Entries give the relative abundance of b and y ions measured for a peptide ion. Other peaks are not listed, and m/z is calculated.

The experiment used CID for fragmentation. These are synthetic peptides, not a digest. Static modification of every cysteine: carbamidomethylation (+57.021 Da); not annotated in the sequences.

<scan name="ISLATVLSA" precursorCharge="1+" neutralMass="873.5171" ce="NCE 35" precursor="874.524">
<productMz>290.1711 314.2074 385.2445 389.2395 486.2922 490.2871 561.3243 585.3607 674.4083 698.4447 761.4404 785.4767</productMz>
<relInt>1 3 7 1 4 6 5 100 7 71 1 35</relInt>
<annotation>"y3" "b3" "b4" "y4" "b5" "y5" "y6" "b6" "y7" "b7" "y8" "b8"</annotation>
</scan>

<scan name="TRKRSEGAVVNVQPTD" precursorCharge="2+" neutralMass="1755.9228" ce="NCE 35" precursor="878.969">
<productMz>258.1561 332.1452 386.2510 460.2038 493.2805 542.3521 542.8147 559.2722 599.8362 629.3842 649.3704 673.3151 686.3468 713.3997 750.3943 758.4268 761.9261 772.3835 812.4499 815.4482 828.4448 886.4854 942.4891 985.5538 999.5106 1084.6222 1128.5531 1198.6650 1215.5852 1297.7335 1371.6863 1425.7921 1499.7812</productMz>
<relInt>1 14 3 4 1 9 9 1 21 4 14 4 1 100 1 14 11 9 47 17 7 1 3 6 6 11 1 2 4 8 4 4 8</relInt>
<annotation>"b2" "y3" "b3" "y4" "b9^2+" "b4" "b10^2+" "y5" "b11^2+" "b5" "b12^2+" "y6" "y13^2+" "b13^2+" "y14^2+" "b6" "b14^2+" "y7" "b15^2+" "b7" "y15^2+" "b8" "y9" "b9" "y10" "b10" "y11" "b11" "y12" "b12" "y13" "b13" "y14"</annotation>
</scan>

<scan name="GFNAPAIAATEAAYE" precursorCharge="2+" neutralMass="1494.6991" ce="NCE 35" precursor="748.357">
<productMz>205.0972 311.1237 319.1401 382.1609 390.1772 453.1980 487.2299 558.2671 582.2406 671.3511 683.2883 742.3882 754.3254 813.4254 825.3625 914.4730 938.4465 1009.4836 1043.5156 1106.5364 1114.5527 1177.5735 1185.5898 1348.6532</productMz>
<relInt>1 10 2 2 10 5 2 6 7 80 26 1 5 21 100 7 12 3 6 24 3 3 15 6</relInt>
<annotation>"b2" "y2" "b3" "y3" "b4" "y4" "b5" "b6" "y5" "b7" "y6" "b8" "y7" "b9" "y8" "b10" "y9" "y10" "b11" "y11" "b12" "y12" "b13" "b14"</annotation>
</scan>

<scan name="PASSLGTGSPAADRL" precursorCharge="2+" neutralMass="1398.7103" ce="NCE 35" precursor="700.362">
<productMz>256.1292 288.2030 343.1612 365.1981 403.2299 444.2327 456.2453 472.7434 474.2671 513.2667 529.2855 545.3042 614.3144 616.3175 634.8151 642.3569 651.8361 671.3359 729.3890 758.3679 786.4105 855.4207 887.4581 926.4578 944.4796 997.4949 1057.5636 1112.5219 1144.5957 1231.6277 1268.6229 1302.6648</productMz>
<relInt>6 8 6 1 6 1 11 1 7 2 3 3 4 5 12 46 3 3 17 7 44 1 22 12 100 2 25 8 10 13 1 2</relInt>
<annotation>"b3" "y2" "b4" "y7^2+" "y3" "y9^2+" "b5" "y10^2+" "y4" "b6" "y11^2+" "y5" "b7" "y13^2+" "b14^2+" "y6" "y14^2+" "b8" "y7" "b9" "y8" "b10" "y9" "b11" "y10" "b12" "y11" "b13" "y12" "y13" "b14" "y14"</annotation>
</scan>

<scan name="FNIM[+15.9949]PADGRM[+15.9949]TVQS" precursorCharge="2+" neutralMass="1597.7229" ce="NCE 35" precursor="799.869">
<productMz>234.1084 262.1186 333.1768 375.2027 434.2245 455.2084 490.7269 509.7424 522.2381 539.2533 581.2599 583.2601 612.7710 619.2908 633.7839 669.3130 683.3181 690.3279 726.3345 737.3610 747.3474 794.3825 805.3549 862.3763 909.4095 980.4466 1018.4775 1077.4994 1165.5128 1224.5348 1266.5605 1337.6188 1365.6290</productMz>
<relInt>2 7 1 12 1 1 1 1 31 5 3 1 11 1 2 15 8 14 2 4 48 1 1 1 27 3 2 100 2 11 2 2 18</relInt>
<annotation>"y2" "b2" "y3" "b3" "y4" "y8^2+" "y9^2+" "b9^2+" "b4" "y10^2+" "y5" "b10^2+" "y11^2+" "b5" "b11^2+" "y12^2+" "b12^2+" "b6" "y13^2+" "y6" "b13^2+" "y7" "b7" "b8" "y8" "y9" "b9" "y10" "b10" "y11" "b11" "y12" "b12"</annotation>
</scan>

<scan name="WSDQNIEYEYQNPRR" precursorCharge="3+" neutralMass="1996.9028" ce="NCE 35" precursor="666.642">
<productMz>214.6400 271.6615 274.1186 331.2201 335.6908 389.1456 417.2225 428.2728 481.7438 517.2042 542.3157 563.2755 627.7968 631.2471 670.3743 684.3387 741.3602 744.3311 805.3895 833.4377 862.9030 873.3737 906.4190 912.4028 962.4802 1036.4370 1125.5436 1165.4796 1328.5430 1456.6016 1570.6445</productMz>
<relInt>1 2 5 1 1 4 11 1 9 2 1 31 78 3 1 26 39 2 23 1 100 1 65 4 1 1 1 1 1 1 1</relInt>
<annotation>"y3^2+" "y4^2+" "b2" "y2" "y5^2+" "b3" "y6^2+" "y3" "y7^2+" "b4" "y4" "y8^2+" "y9^2+" "b5" "y5" "y10^2+" "y11^2+" "b6" "y12^2+" "y6" "y13^2+" "b7" "y14^2+" "b14^2+" "y7" "b8" "y8" "b9" "b10" "b11" "b12"</annotation>
</scan>

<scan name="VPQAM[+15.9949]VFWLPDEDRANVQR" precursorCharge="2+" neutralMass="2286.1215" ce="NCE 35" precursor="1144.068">
<productMz>325.1870 396.2242 402.2459 516.2889 543.2595 551.7654 587.3260 600.2918 642.3279 743.4271 789.3964 823.4077 858.4540 872.9419 886.4272 943.4487 946.4596 975.4757 987.4966 1088.5597 1102.5236 1185.6125 1199.5763 1300.6394 1312.6604 1429.6820 1498.7397 1544.7090 1645.8081 1700.8101 1744.8766 1771.8472 1885.8901 1962.9491</productMz>
<relInt>1 2 3 6 8 1 36 2 5 97 8 7 25 8 2 3 2 17 100 44 2 2 23 32 8 5 5 24 5 3 2 2 2 1</relInt>
<annotation>"b3" "b4" "y3" "y4" "b5" "y9^2+" "y5" "y10^2+" "b6" "y6" "b7" "y13^2+" "y7" "y14^2+" "b15^2+" "b16^2+" "y15^2+" "b8" "y8" "b9" "y9" "b10" "y10" "b11" "y11" "b12" "y12" "b13" "y13" "b14" "y14" "b15" "b16" "y16"</annotation>
</scan>